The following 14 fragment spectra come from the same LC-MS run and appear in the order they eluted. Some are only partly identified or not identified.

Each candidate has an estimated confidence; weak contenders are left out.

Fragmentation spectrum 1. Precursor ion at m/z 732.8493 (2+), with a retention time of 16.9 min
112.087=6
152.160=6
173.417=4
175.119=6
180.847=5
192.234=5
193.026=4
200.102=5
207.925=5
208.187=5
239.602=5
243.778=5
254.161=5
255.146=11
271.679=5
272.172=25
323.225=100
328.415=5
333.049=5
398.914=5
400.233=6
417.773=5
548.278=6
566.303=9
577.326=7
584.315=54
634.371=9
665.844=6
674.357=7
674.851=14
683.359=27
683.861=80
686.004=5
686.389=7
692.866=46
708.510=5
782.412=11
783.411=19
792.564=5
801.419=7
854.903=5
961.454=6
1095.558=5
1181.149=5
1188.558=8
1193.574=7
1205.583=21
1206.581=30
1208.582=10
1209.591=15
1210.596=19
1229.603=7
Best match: [TMTpro]-TNGHS[Phospho]PSQPR (probable)
Bonds covered: 5 of 9
Precursor neutral mass: 1463.684 Da
Explained peaks: imm. R-NH3 at 112.087 | y1 at 175.119 | y2-H2O at 254.161 | y2-NH3 at 255.146 | y2 at 272.172 | y3 at 400.233 | b8-H3PO4²⁺ at 548.278 | y5-H2O at 566.303 | b3 at 577.326 | y5 at 584.315 | precursor-H3PO4²⁺ at 683.861 | b5-H3PO4 at 783.411 | y9-H3PO4 at 961.454 | b8-H3PO4 at 1095.558

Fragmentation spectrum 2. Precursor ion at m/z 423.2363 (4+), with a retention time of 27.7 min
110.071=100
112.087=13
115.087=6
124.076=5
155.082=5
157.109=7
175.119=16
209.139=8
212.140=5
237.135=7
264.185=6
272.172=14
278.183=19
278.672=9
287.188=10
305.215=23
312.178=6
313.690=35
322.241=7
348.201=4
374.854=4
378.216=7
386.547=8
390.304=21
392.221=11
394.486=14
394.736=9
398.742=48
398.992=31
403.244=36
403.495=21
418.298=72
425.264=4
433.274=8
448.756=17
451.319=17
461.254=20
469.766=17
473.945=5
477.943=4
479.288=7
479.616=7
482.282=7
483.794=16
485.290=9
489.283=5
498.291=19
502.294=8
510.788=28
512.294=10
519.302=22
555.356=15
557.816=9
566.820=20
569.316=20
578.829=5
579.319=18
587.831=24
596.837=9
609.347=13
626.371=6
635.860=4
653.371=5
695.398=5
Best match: [TMTpro]-IHVSRS[Phospho]PTRPR (confident)
Bonds covered: 5 of 10
Precursor neutral mass: 1688.916 Da
Explained peaks: imm. H at 110.071 | imm. R-NH3 at 112.087 | y1-H2O at 157.109 | y1 at 175.119 | int. HV-CO at 209.139 | int. HV at 237.135 | y2 at 272.172 | b2²⁺ at 278.183 | tag ion at 305.215 | y5²⁺ at 313.690 | y6-H3PO4²⁺ at 348.201 | a1 at 390.304 | precursor-H3PO4⁴⁺ at 398.742 | precursor-H3PO4⁴⁺ M+1 at 398.992 | b1 at 418.298 | y8-H3PO4²⁺ at 469.766 | b6-H3PO4²⁺ at 483.794 | y4-NH3 at 512.294 | y9-H3PO4²⁺ at 519.302 | b2 at 555.356 | y10-H3PO4²⁺ at 587.831 | y5-NH3 at 609.347 | y5 at 626.371 | y6-H3PO4 at 695.398

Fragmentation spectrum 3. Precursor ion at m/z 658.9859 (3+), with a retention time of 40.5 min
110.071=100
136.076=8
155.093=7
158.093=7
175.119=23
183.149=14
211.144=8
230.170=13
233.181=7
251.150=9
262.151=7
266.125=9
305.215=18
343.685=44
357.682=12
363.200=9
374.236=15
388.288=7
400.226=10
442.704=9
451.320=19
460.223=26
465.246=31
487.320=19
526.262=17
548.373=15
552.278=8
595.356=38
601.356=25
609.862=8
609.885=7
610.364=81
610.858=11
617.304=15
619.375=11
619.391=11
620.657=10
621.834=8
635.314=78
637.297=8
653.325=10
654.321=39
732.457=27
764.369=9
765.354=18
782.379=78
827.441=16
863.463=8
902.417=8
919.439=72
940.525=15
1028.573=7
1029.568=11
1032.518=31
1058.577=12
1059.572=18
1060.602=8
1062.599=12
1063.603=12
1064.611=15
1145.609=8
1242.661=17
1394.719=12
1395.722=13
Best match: [TMTpro]-C[Carbamidomethyl]ST[Phospho]PLLHQQYTSR (confident)
Bonds covered: 12 of 12
Precursor neutral mass: 1973.936 Da
Explained peaks: imm. H at 110.071 | imm. Y at 136.076 | y1-NH3 at 158.093 | y1 at 175.119 | int. PL-CO at 183.149 | int. PL at 211.144 | int. LH at 251.150 | y2 at 262.151 | int. HQ at 266.125 | tag ion at 305.215 | y3 at 363.200 | y7²⁺ at 460.223 | b1 at 465.246 | y4 at 526.262 | b2 at 552.278 | y10²⁺ at 621.834 | b3-H3PO4 at 635.314 | y5-NH3 at 637.297 | y5 at 654.321 | y6-H2O at 764.369 | y6-NH3 at 765.354 | y6 at 782.379 | y7-NH3 at 902.417 | y7 at 919.439 | y8 at 1032.518 | y9 at 1145.609 | y10 at 1242.661

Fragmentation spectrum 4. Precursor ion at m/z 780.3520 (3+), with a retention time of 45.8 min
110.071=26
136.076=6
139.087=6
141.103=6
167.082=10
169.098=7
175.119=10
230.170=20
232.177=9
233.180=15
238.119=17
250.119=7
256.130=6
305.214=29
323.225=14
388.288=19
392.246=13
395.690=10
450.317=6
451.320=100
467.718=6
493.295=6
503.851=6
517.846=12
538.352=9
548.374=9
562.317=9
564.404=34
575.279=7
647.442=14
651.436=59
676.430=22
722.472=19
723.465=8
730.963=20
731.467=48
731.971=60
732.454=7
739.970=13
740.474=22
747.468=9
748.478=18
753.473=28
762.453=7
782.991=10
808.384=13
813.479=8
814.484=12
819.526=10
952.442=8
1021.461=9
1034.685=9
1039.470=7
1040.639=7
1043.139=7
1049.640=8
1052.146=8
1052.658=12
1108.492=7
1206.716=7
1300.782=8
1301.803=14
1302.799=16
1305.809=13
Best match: [TMTpro]-STS[Phospho]MDSGSSES[Phospho]PASLK[TMTpro] (likely) or [TMTpro]-STS[Phospho]MDSGSS[Phospho]ESPASLK[TMTpro] (unlikely)
Precursor neutral mass: 2338.034 Da
Explained peaks, taking the likeliest candidate: int. PAS-H2O at 238.119 | int. PAS at 256.130 | tag ion at 305.214 | b1 at 392.246 | y1 at 451.320 | b2 at 493.295 | b3-H3PO4 at 562.317 | y2 at 564.404 | y3 at 651.436 | y4 at 722.472 | b5-H3PO4 at 808.384 | y5 at 819.526 | b7-H3PO4 at 952.442 | b8-H3PO4 at 1039.470

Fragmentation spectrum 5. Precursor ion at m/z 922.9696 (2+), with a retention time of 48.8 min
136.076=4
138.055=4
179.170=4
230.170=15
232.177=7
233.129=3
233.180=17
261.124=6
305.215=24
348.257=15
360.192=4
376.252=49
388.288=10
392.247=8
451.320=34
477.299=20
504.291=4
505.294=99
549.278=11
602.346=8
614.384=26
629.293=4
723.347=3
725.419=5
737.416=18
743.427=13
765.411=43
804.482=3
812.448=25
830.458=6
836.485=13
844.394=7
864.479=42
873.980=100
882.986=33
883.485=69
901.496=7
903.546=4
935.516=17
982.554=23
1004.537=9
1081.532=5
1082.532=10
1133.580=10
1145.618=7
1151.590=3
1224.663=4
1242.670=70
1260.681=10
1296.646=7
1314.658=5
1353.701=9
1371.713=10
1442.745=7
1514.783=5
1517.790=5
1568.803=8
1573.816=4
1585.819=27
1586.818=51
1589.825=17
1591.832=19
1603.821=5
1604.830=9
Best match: [TMTpro]-AEPYVAS[Phospho]EYK[TMTpro] (confident)
Bonds covered: 9 of 9
Precursor neutral mass: 1843.925 Da
Explained peaks: imm. Y at 136.076 | int. PY-CO at 233.129 | int. PY at 261.124 | tag ion at 305.215 | a1 at 348.257 | int. PYV at 360.192 | b1 at 376.252 | y1 at 451.320 | a2 at 477.299 | b2 at 505.294 | b3 at 602.346 | y2 at 614.384 | y3-H2O at 725.419 | a4 at 737.416 | y3 at 743.427 | b4 at 765.411 | y4-H3PO4 at 812.448 | a5 at 836.485 | b5 at 864.479 | precursor-H3PO4²⁺ at 873.980 | y5-H3PO4 at 883.485 | b6 at 935.516 | y6-H3PO4 at 982.554 | b7-H3PO4 at 1004.537 | b8-H3PO4 at 1133.580 | y7-H3PO4 at 1145.618 | y8-H3PO4 at 1242.670 | b9-H3PO4 at 1296.646 | y9-H3PO4 at 1371.713

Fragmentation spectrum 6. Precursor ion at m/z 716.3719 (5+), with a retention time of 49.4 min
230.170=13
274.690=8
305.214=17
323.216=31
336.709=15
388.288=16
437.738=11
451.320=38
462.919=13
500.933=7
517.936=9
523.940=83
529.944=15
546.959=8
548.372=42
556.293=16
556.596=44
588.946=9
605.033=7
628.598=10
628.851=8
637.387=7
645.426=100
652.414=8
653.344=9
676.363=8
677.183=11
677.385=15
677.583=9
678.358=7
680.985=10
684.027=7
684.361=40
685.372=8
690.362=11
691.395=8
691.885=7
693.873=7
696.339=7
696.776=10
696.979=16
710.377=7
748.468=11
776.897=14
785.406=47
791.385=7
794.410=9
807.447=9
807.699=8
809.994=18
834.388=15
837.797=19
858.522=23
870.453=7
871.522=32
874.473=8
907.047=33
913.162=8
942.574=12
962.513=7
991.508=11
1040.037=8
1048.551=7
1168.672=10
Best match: [TMTpro]-RAAS[Phospho]SDQLRDNS[Phospho]PPPAFK[TMTpro]PEPPK[TMTpro] (probable) or [TMTpro]-RAASS[Phospho]DQLRDNS[Phospho]PPPAFK[TMTpro]PEPPK[TMTpro] (unlikely)
Bonds covered: 8 of 22
Precursor neutral mass: 3576.823 Da
Explained peaks, taking the likeliest candidate: y2²⁺ at 274.690 | tag ion at 305.214 | y3²⁺ at 323.216 | b4-H3PO4²⁺ at 336.709 | b6-H3PO4²⁺ at 437.738 | y1 at 451.320 | y2 at 548.372 | y11³⁺ at 605.033 | y3 at 645.426 | y6²⁺ at 652.414 | b10-H3PO4²⁺ at 693.873 | precursor-H3PO4⁵⁺ at 696.776 | precursor-H3PO4⁵⁺ M+1 at 696.979 | int. PAFK[TMTpro] at 748.468 | y9²⁺ at 809.994 | b12-H3PO4²⁺ at 834.388 | y10²⁺ at 858.522 | y5 at 871.522 | b6-H3PO4 at 874.473 | y11²⁺ at 907.047 | int. PPPAFK[TMTpro] at 942.574

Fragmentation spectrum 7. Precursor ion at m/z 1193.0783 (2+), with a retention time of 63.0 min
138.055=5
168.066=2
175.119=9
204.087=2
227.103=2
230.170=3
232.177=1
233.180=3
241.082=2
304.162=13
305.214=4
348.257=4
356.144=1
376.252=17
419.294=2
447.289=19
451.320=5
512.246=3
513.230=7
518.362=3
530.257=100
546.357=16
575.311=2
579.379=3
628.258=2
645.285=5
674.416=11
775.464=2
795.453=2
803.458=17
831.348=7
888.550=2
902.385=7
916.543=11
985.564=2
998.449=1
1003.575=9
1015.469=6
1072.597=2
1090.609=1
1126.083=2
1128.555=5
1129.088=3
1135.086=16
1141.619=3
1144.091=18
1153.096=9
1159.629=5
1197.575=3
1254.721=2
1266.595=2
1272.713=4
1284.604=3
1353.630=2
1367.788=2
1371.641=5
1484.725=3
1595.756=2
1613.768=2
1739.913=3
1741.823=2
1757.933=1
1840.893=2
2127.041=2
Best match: [TMTpro]-AAVQELSSS[Phospho]ILAGEDPEER (confident)
Bonds covered: 16 of 18
Precursor neutral mass: 2384.142 Da
Explained peaks: y1 at 175.119 | int. PE at 227.103 | y2 at 304.162 | tag ion at 305.214 | a1 at 348.257 | int. PEE at 356.144 | b1 at 376.252 | a2 at 419.294 | b2 at 447.289 | y4-H2O at 512.246 | y4-NH3 at 513.230 | a3 at 518.362 | y4 at 530.257 | b3 at 546.357 | y5-NH3 at 628.258 | y5 at 645.285 | b4 at 674.416 | a5 at 775.464 | b5 at 803.458 | y7 at 831.348 | a6 at 888.550 | y8 at 902.385 | b6 at 916.543 | b7-H2O at 985.564 | y9-NH3 at 998.449 | b7 at 1003.575 | y9 at 1015.469 | b8-H2O at 1072.597 | b8 at 1090.609 | y10 at 1128.555 | precursor-H3PO4²⁺ at 1144.091 | b9-H3PO4 at 1159.629 | y11-H3PO4 at 1197.575 | b10-H3PO4 at 1272.713 | y12-H3PO4 at 1284.604 | y13-H3PO4 at 1371.641 | y14-H3PO4 at 1484.725 | y15-H3PO4 at 1613.768 | y16-H3PO4 at 1741.823 | b15-H3PO4 at 1757.933 | y17-H3PO4 at 1840.893

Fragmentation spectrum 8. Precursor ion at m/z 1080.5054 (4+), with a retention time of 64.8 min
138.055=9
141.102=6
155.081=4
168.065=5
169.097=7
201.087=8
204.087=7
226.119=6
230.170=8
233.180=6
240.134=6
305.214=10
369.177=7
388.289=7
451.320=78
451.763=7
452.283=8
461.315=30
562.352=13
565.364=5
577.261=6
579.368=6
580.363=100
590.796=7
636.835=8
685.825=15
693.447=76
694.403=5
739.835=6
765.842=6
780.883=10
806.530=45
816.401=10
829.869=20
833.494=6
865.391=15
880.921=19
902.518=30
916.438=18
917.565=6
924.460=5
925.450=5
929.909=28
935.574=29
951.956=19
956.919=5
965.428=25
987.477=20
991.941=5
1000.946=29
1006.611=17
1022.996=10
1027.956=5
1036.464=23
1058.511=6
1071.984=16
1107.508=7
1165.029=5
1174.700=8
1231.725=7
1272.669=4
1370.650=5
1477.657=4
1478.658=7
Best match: [TMTpro]-RPQFS[Phospho]PTGDC[Carbamidomethyl]QAEAAAAANGTGGEEDDGPAAELLEK[TMTpro] (confident)
Bonds covered: 20 of 35
Precursor neutral mass: 4317.992 Da
Explained peaks: int. PA-CO at 141.102 | int. GP at 155.081 | int. PA at 169.097 | int. AE at 201.087 | int. PQ at 226.119 | int. PAA at 240.134 | tag ion at 305.214 | int. PAAE at 369.177 | y1 at 451.320 | b5-H3PO4²⁺ at 451.763 | b1 at 461.315 | y2-H2O at 562.352 | y2 at 580.363 | b7-H2O²⁺ at 590.796 | b9-H3PO4²⁺ at 636.835 | b9²⁺ at 685.825 | y3 at 693.447 | b10²⁺ at 765.842 | b11-H3PO4²⁺ at 780.883 | y4 at 806.530 | b12-H3PO4²⁺ at 816.401 | b11²⁺ at 829.869 | b4 at 833.494 | b12²⁺ at 865.391 | b13-H3PO4²⁺ at 880.921 | b5-H3PO4 at 902.518 | b14-H3PO4²⁺ at 916.438 | y5-H2O at 917.565 | b13²⁺ at 929.909 | y5 at 935.574 | b15-H3PO4²⁺ at 951.956 | b14-NH3²⁺ at 956.919 | b14²⁺ at 965.428 | b16-H3PO4²⁺ at 987.477 | b15-H2O²⁺ at 991.941 | b15²⁺ at 1000.946 | y6 at 1006.611 | b17-H3PO4²⁺ at 1022.996 | b16-NH3²⁺ at 1027.956 | b16²⁺ at 1036.464 | b18-H3PO4²⁺ at 1058.511 | b17²⁺ at 1071.984 | b18²⁺ at 1107.508 | y8 at 1174.700 | y9 at 1231.725 | b9-H3PO4 at 1272.669 | b9 at 1370.650

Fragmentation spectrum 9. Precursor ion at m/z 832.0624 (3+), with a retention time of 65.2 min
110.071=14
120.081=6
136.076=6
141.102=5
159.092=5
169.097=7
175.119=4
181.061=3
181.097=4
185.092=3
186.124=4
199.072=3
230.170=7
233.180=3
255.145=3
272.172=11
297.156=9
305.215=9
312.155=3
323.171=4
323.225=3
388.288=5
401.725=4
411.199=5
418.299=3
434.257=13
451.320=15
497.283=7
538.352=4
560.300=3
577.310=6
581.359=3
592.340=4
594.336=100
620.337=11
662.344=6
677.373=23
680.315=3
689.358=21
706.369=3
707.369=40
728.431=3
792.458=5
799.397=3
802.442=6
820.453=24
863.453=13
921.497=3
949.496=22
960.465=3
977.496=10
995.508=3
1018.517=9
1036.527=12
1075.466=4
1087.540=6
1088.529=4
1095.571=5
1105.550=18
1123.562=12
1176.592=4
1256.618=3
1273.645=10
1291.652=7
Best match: [TMTpro]-EWSLESSPAQNWT[Phospho]PPQPR (confident)
Bonds covered: 13 of 17
Precursor neutral mass: 2493.165 Da
Explained peaks: int. PA-CO at 141.102 | imm. W at 159.092 | int. PA at 169.097 | y1 at 175.119 | int. SP at 185.092 | y2-NH3 at 255.145 | y2 at 272.172 | int. PAQ at 297.156 | tag ion at 305.215 | int. PPQ at 323.171 | int. PAQN at 411.199 | b1 at 434.257 | y4 at 497.283 | y5-NH3 at 577.310 | a2 at 592.340 | y5 at 594.336 | b2 at 620.337 | y6-H3PO4 at 677.373 | b3-H2O at 689.358 | b3 at 707.369 | a4 at 792.458 | precursor-H3PO4³⁺ at 799.397 | b4-H2O at 802.442 | b4 at 820.453 | y7-H3PO4 at 863.453 | a5 at 921.497 | b5 at 949.496 | y8-H3PO4 at 977.496 | b6-H2O at 1018.517 | b6 at 1036.527 | y8 at 1075.466 | a7 at 1095.571 | b7-H2O at 1105.550 | b7 at 1123.562 | y10-H3PO4 at 1176.592 | b9-H2O at 1273.645 | b9 at 1291.652

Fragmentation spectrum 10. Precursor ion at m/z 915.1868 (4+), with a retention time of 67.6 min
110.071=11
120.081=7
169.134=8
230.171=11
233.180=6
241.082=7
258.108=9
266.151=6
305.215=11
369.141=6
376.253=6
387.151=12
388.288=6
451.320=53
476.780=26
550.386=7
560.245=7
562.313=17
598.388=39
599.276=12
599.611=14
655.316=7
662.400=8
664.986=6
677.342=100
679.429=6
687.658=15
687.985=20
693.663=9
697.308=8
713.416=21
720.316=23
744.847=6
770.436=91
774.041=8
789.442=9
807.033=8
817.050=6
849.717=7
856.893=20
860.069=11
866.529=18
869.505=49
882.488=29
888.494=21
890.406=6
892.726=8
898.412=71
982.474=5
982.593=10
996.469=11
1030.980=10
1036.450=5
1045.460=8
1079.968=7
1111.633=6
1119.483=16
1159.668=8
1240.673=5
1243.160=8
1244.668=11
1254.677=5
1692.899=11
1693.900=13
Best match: [TMTpro]-AADDPENGERESHT[Phospho]PVSIQEEIVGDFK[TMTpro] (probable)
Bonds covered: 14 of 26
Precursor neutral mass: 3656.718 Da
Explained peaks: imm. H at 110.071 | imm. F at 120.081 | int. QE at 258.108 | tag ion at 305.215 | int. QEE-H2O at 369.141 | b1 at 376.253 | int. QEE at 387.151 | y1 at 451.320 | b3 at 562.313 | y2 at 598.388 | b4 at 677.342 | b16³⁺ at 697.308 | y3 at 713.416 | b11²⁺ at 744.847 | y4 at 770.436 | b20³⁺ at 849.717 | b13²⁺ at 856.893 | y5 at 869.505 | b21³⁺ at 892.726 | b14-H3PO4²⁺ at 898.412 | y6 at 982.593 | b16-H3PO4²⁺ at 996.469 | b16-H2O²⁺ at 1036.450 | b16²⁺ at 1045.460 | b17-H2O²⁺ at 1079.968 | y7 at 1111.633 | y8 at 1240.673

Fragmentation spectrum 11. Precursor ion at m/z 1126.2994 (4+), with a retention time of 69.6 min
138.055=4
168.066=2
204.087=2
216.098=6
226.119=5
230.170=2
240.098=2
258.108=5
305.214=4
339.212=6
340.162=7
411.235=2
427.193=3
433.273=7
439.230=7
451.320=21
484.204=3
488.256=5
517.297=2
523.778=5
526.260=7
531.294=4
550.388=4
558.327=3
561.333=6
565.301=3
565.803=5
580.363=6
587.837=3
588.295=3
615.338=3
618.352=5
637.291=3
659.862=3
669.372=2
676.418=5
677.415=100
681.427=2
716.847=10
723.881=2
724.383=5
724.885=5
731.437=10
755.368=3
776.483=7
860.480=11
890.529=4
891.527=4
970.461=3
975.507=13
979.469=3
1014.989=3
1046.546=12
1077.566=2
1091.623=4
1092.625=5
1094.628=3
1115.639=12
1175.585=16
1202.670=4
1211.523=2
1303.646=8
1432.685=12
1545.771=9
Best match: [TMTpro]-QQGLEDAEQELLS[Phospho]DDASSVSQIQSQTQSPQNVPEK[TMTpro] (likely) or [TMTpro]-QQGLEDAEQELLSDDASSVSQIQS[Phospho]QTQSPQNVPEK[TMTpro] (unlikely) or [TMTpro]-QQGLEDAEQELLSDDASSVS[Phospho]QIQSQTQSPQNVPEK[TMTpro] (unlikely) or [TMTpro]-QQGLEDAEQELLSDDASS[Phospho]VSQIQSQTQSPQNVPEK[TMTpro] (unlikely)
Precursor neutral mass: 4501.168 Da
Explained peaks, taking the likeliest candidate: int. SQ at 216.098 | int. PQ at 226.119 | int. EQ-H2O at 240.098 | int. EQ at 258.108 | tag ion at 305.214 | y3²⁺ at 339.212 | int. PQN at 340.162 | int. SPQN at 427.193 | b1 at 433.273 | int. PQNV at 439.230 | y1 at 451.320 | y7²⁺ at 558.327 | b2 at 561.333 | y2 at 580.363 | b3 at 618.352 | y3 at 677.415 | b4 at 731.437 | y4 at 776.483 | b5 at 860.480 | y5 at 890.529 | y5 M+1 at 891.527 | b6 at 975.507 | b7 at 1046.546 | y7 at 1115.639 | b8 at 1175.585 | y8 at 1202.670 | b9 at 1303.646 | b10 at 1432.685 | b11 at 1545.771

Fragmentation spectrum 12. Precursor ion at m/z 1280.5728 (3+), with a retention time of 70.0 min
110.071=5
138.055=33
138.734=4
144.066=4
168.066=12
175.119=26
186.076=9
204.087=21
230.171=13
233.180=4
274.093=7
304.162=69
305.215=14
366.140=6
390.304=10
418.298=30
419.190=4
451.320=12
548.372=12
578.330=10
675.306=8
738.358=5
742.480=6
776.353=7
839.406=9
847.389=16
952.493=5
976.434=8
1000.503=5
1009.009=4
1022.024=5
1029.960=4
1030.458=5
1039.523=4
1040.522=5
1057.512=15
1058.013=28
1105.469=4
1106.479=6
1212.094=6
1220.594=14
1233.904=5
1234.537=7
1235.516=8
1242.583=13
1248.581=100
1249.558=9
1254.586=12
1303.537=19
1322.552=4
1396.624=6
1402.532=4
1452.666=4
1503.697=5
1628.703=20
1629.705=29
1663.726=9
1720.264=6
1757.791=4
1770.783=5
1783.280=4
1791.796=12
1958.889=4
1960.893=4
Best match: [TMTpro]-LC[Carbamidomethyl]C[Carbamidomethyl]TLSSLSSAAETGRDPLDS[Phospho]EEEATGAQDER (confident)
Bonds covered: 15 of 31
Precursor neutral mass: 3838.697 Da
Explained peaks: y1 at 175.119 | y2 at 304.162 | tag ion at 305.215 | a1 at 390.304 | b1 at 418.298 | y3 at 419.190 | b2 at 578.330 | y6 at 675.306 | b3 at 738.358 | y7 at 776.353 | b4 at 839.406 | y8 at 847.389 | b5 at 952.493 | y9 at 976.434 | b6 at 1039.523 | b6 M+1 at 1040.522 | b17²⁺ at 1057.512 | b17²⁺ M+1 at 1058.013 | y10 at 1105.469 | y12-H3PO4 at 1303.537 | y15-H3PO4 at 1628.703 | y15-H3PO4 M+1 at 1629.705

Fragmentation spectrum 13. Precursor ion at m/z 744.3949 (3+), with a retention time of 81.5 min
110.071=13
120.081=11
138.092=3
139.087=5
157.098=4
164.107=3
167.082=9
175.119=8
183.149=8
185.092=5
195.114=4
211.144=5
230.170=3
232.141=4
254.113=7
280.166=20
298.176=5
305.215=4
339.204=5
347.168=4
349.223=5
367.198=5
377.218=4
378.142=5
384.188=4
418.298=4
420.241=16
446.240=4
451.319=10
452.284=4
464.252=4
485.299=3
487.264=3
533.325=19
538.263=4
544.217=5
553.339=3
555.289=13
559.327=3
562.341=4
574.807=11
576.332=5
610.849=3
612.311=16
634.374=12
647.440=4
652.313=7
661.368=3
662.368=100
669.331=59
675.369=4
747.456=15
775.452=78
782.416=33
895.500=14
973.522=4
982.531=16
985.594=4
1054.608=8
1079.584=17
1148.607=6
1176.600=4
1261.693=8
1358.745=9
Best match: [TMTpro]-DLELPLS[Phospho]PSLLGGPGPER (confident)
Bonds covered: 13 of 17
Precursor neutral mass: 2230.163 Da
Explained peaks: int. PS-CO at 157.098 | int. PS-H2O at 167.082 | y1 at 175.119 | int. LP-CO at 183.149 | int. PS at 185.092 | int. LP at 211.144 | int. PSL-H2O at 280.166 | int. PSL at 298.176 | tag ion at 305.215 | int. PLS[Phospho] at 378.142 | y3-NH3 at 384.188 | b1 at 420.241 | b2 at 533.325 | y5-NH3 at 538.263 | y5 at 555.289 | y12-H3PO4²⁺ at 574.807 | y6 at 612.311 | a3 at 634.374 | b3 at 662.368 | y7 at 669.331 | a4 at 747.456 | b4 at 775.452 | y8 at 782.416 | y9 at 895.500 | y10 at 982.531 | b6 at 985.594 | b7-H3PO4 at 1054.608 | y11 at 1079.584 | y12-H3PO4 at 1148.607 | y13-H3PO4 at 1261.693 | y14-H3PO4 at 1358.745

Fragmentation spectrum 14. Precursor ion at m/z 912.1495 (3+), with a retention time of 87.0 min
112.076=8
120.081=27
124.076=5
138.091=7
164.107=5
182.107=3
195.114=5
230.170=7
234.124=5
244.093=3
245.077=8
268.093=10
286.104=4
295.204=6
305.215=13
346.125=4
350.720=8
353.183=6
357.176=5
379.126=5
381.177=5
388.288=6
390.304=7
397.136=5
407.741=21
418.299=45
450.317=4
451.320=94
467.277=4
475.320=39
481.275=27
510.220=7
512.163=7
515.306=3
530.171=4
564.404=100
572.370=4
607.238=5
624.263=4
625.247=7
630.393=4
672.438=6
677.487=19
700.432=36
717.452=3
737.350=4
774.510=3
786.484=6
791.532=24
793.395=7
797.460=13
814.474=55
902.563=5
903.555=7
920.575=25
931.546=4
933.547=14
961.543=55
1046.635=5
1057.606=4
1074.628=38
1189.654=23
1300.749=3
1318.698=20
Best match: [TMTpro]-LGPQNFIDETS[Phospho]DIENLLK[TMTpro] (likely) or [TMTpro]-LGPQNFIDET[Phospho]SDIENLLK[TMTpro] (unlikely)
Precursor neutral mass: 2733.427 Da
Explained peaks, taking the likeliest candidate: imm. F at 120.081 | int. EN at 244.093 | int. DE at 245.077 | tag ion at 305.215 | int. DET at 346.125 | int. IEN at 357.176 | a1 at 390.304 | b1 at 418.299 | y1 at 451.320 | b2 at 475.320 | y2 at 564.404 | b3 at 572.370 | a4 at 672.438 | y3 at 677.487 | b4 at 700.432 | y4-NH3 at 774.510 | a5 at 786.484 | y4 at 791.532 | b5 at 814.474 | y5-H2O at 902.563 | y5-NH3 at 903.555 | y5 at 920.575 | a6 at 933.547 | b6 at 961.543 | a7 at 1046.635 | b7-NH3 at 1057.606 | b7 at 1074.628 | b8 at 1189.654 | b9 at 1318.698

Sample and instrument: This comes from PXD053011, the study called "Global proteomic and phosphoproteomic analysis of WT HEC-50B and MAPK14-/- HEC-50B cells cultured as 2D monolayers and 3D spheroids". The sample was sourced from Homo sapiens. Experimental condition: strain: HEC-50B; material: cells; time: 12 days culture; extract: phosphopeptides (Fe-NTA enrichment); mixed conditions: wild type and MAPK14 knockout, 2D monolayer and 3D spheroid; fraction: 4. Proteolysis: trypsin. Run on Orbitrap Exploris 480, fragmented with HCD.